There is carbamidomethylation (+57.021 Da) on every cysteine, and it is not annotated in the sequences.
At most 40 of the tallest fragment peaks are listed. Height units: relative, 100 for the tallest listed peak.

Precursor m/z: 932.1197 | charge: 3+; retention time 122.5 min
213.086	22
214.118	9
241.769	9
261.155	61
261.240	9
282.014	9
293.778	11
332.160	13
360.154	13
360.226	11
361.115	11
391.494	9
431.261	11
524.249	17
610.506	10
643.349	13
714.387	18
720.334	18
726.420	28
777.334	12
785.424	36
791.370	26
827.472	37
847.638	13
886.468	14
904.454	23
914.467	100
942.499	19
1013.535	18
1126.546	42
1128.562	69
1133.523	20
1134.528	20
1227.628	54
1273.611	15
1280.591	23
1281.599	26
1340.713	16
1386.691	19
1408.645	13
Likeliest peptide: RTTVNAAAEPDFLQFNDLACEAVGGK
Chance of being right: 99%
Mods: only the fixed ones | Theoretical neutral mass: 2793.3392 Da | Matched intensity: 61% | Backbone bonds with an ion: 15 of 25 | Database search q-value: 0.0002 | Organism: Sparus aurata | Observed mass: 2793.337 Da | Order not shown by the fragments: R1-A6, P10-D11, N16-D17, C20-E21, G24-K26
Marked peaks:
213.086	22 = int PD
214.118	9 = int VN
241.769	9 = unknown
261.155	61 = y3
261.240	9 = unknown
282.014	9 = unknown
293.778	11 = unknown
332.160	13 = unknown
360.154	13 = int PDF
360.226	11 = y4
361.115	11 = int ACE
391.494	9 = unknown
431.261	11 = y5
524.249	17 = unknown
610.506	10 = unknown
643.349	13 = b6
714.387	18 = b7
720.334	18 = y7
726.420	28 = unknown
777.334	12 = unknown
785.424	36 = b8
791.370	26 = y8
827.472	37 = unknown
847.638	13 = unknown
886.468	14 = a9
904.454	23 = y9
914.467	100 = b9
942.499	19 = unknown
1013.535	18 = unknown
1126.546	42 = b11
1128.562	69 = unknown
1133.523	20 = y11
1134.528	20 = y11 isotope
1227.628	54 = unknown
1273.611	15 = b12
1280.591	23 = y12
1281.599	26 = y12 isotope
1340.713	16 = unknown
1386.691	19 = b13
1408.645	13 = y13

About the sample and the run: The sample was taken from Sparus aurata. Sample details: material: liver; trial: net handling; time: 45 days. The digest was prepared with trypsin. The experiment used Q Exactive as its mass spectrometer.